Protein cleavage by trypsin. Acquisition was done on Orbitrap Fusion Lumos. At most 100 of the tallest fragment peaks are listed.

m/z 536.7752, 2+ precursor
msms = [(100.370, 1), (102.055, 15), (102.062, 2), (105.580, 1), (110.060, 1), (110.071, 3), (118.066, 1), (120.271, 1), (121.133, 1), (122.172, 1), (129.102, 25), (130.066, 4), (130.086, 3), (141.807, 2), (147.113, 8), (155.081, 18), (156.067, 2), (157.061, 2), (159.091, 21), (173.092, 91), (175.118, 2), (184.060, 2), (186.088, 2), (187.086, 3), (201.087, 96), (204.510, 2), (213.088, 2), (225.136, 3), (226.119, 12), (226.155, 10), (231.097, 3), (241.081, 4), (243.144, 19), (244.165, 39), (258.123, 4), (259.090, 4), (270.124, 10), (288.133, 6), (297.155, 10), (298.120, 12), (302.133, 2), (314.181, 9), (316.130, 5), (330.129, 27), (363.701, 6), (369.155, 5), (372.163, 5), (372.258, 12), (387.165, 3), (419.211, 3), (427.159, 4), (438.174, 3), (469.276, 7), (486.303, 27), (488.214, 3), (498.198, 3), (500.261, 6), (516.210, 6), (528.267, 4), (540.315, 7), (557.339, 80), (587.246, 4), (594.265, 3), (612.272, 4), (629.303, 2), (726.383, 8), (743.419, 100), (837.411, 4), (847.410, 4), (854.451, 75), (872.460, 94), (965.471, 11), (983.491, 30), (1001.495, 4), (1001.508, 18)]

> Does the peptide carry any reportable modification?
No, none.

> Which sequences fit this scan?
AEEWANKPK, 0.99

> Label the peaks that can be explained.
y1 147.11 | y2 244.17 | y3 372.26 | y4 486.30 | y5 557.34 | y6 743.42 | y7 872.46 | y8 1001.51 | b2 201.09 | b3 330.13 | b4 516.21 | b5 587.25 | y1-H2O 129.10 | y1-NH3 130.09 | y2-H2O 226.16 | y4-NH3 469.28 | y5-NH3 540.32 | y6-NH3(2+) 363.70 | y7-H2O 854.45 | y8-H2O 983.49 | b4-H2O 498.20 | a2 173.09 | a3 302.13 | a4 488.21 | int(AN) 186.09 | int(EE-CO) 231.10 | int(EE-H2O) 241.08 | int(NK) 243.14 | int(WA) 258.12 | int(EE) 259.09 | int(EW-CO) 288.13 | int(EW-H2O) 298.12 | int(ANK) 314.18 | int(EW) 316.13 | int(EWA-H2O) 369.16 | int(WAN) 372.16 | int(EWA) 387.17 | int(WANK) 500.26 | imm. E 102.06 | imm. W 159.09

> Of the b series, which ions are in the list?
b2, b3, b4 and b5.

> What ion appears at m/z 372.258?
m/z 372.258: y3, the last 3 residues (KPK), charge 1+.